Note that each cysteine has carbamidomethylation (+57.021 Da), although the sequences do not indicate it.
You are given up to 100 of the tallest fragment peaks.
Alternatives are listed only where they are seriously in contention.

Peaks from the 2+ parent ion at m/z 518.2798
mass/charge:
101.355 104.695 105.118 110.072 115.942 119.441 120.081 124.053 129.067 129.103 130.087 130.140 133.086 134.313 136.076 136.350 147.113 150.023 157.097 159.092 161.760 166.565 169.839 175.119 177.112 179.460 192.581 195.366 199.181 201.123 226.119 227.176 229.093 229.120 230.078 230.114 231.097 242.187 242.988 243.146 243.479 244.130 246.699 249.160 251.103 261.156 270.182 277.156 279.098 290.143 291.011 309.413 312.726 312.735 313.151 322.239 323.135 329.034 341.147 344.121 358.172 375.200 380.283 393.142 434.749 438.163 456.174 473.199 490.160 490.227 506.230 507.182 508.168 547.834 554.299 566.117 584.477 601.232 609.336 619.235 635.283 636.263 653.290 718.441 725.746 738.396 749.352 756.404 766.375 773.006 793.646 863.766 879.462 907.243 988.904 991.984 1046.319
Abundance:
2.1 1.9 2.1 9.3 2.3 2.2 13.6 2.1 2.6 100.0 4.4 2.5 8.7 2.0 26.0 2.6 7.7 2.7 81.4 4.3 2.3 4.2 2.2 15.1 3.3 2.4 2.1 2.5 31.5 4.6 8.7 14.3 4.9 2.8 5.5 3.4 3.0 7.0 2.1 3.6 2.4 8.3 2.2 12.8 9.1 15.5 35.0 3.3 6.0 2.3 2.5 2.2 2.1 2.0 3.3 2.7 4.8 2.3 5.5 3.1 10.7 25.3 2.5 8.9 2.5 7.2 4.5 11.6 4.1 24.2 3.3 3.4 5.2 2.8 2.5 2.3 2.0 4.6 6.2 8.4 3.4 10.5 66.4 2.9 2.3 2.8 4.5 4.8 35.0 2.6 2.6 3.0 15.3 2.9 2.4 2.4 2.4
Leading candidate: [+43.0058]-LLIYDNNK (99%)
Formula: C46H74N12O15
Calculated monoisotopic mass: 1034.5397 Da
Precursor error: +5.2 ppm
Explained intensity: 71%
Cleavages seen: 7 of 7
Observed mass: 1034.545 Da
Order not fixed by the main ion series: none
Matched peaks: 147.113 (y(1)), 261.156 (y(2)), 375.200 (y(3)), 490.227 (y(4)), 653.290 (y(5)), 766.375 (y(6)), 879.462 (y(7)), 157.097 (b(1)), 270.182 (b(2)), 130.087 (y(1)-NH3), 243.146 (y(2)-H2O), 244.130 (y(2)-NH3), 358.172 (y(3)-NH3), 473.199 (y(4)-NH3), 635.283 (y(5)-H2O), 636.263 (y(5)-NH3), 749.352 (y(6)-NH3), 129.103 (a(1)), 242.187 (a(2)), 199.181 (internal LI-CO), 227.176 (internal LI), 229.093 (internal NN), 230.078 (internal DN), 249.160 (internal IY-CO), 251.103 (internal YD-CO), 277.156 (internal IY), 279.098 (internal YD), 344.121 (internal DNN), 393.142 (internal YDN), 507.182 (internal YDNN), 136.076 (Y immonium)

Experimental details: Species: Homo sapiens. Conditions of this sample: clinical group: histologically normal; time: adult; material: kidney; extract: basic reversed-phase peptide fractionation; method: basic reversed-phase fractionation, LTQ Orbitrap Velos; fraction: 21. For digestion, trypsin was used. Fragmentation mode: HCD.